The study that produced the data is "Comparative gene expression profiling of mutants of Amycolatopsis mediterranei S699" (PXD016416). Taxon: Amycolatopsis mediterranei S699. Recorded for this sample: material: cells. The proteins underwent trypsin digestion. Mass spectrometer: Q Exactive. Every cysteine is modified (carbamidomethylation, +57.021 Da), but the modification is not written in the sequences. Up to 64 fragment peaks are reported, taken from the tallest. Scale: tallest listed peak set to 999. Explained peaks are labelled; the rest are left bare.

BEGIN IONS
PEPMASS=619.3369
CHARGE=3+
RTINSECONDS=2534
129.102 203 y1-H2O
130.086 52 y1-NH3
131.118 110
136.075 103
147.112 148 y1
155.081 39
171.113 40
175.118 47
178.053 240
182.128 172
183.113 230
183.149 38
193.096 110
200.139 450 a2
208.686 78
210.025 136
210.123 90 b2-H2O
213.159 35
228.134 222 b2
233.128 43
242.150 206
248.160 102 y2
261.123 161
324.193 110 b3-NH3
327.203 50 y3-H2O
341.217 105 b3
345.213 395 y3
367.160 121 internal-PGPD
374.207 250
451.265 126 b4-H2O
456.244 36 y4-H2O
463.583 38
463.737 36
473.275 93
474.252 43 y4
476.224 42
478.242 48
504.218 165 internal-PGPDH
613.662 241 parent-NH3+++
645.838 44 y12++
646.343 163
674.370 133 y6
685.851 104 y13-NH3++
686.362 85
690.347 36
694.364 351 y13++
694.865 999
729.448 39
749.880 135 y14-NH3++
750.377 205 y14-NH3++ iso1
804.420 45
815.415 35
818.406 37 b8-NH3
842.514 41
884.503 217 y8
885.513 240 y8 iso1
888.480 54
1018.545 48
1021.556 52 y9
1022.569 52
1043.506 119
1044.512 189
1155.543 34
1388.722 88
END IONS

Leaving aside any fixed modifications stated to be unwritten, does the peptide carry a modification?
Modifications to report: none.

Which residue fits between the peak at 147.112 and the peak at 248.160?
That is a gap of 101.048, so it matches threonine (T) (residue mass 101.048).

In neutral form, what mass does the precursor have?
First m/z − 1.00728, then × 3: 1854.989 Da.

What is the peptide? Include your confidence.
QVLQPGPDHPITVEPTK
Certainty: 99%

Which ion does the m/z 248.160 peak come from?
The peak at m/z 248.160 comes from y2, that is, the last 2 residues (TK), charge 1+.